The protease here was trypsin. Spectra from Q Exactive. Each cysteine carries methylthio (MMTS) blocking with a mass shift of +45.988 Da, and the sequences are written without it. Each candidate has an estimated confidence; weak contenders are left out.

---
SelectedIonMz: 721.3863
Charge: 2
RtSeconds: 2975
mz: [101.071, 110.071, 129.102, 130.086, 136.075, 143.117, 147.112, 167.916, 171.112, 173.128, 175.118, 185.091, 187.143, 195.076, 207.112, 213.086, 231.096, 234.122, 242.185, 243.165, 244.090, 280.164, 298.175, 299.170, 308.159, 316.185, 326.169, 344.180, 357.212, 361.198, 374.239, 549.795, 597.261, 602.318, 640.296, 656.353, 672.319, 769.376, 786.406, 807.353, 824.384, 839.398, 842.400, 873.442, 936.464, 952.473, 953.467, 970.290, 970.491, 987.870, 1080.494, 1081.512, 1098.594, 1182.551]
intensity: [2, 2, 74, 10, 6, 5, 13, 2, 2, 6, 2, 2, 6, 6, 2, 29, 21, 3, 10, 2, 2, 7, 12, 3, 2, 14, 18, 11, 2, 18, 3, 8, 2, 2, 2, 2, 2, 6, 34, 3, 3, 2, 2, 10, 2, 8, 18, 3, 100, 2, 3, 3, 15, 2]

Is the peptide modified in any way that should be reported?
Yes, the peptide has acetylation on the N-terminus.

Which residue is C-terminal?
Lysine, written K.

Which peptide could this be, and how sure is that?
[Acetyl]-STIKPSPSNNNLK
Chance of being right: 0.99
Not ruled out: -

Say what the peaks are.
{"970.491": "y9+", "129.102": "y1-H2O+", "786.406": "y7+", "213.086": "b2-H2O+", "231.096": "b2+", "326.169": "b3-H2O+", "953.467": "y9-NH3+", "1098.594": "y10+", "316.185": "a3+", "147.112": "y1+", "344.180": "b3+", "242.185": "y2-H2O+", "873.442": "y8+", "130.086": "y1-NH3+", "952.473": "y9-H2O+", "549.795": "y10++", "769.376": "y7-NH3+", "374.239": "y3+", "602.318": "y5+", "597.261": "internal-PSPSNN", "1182.551": "b11+", "936.464": "b9-H2O+", "672.319": "y6-NH3+", "656.353": "b6+", "357.212": "y3-NH3+", "185.091": "internal-PS"}

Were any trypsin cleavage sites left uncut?
Zero.

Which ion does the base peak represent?
m/z 970.491 is labelled y9+, which refers to the last 9 residues (PSPSNNNLK), charge 1+.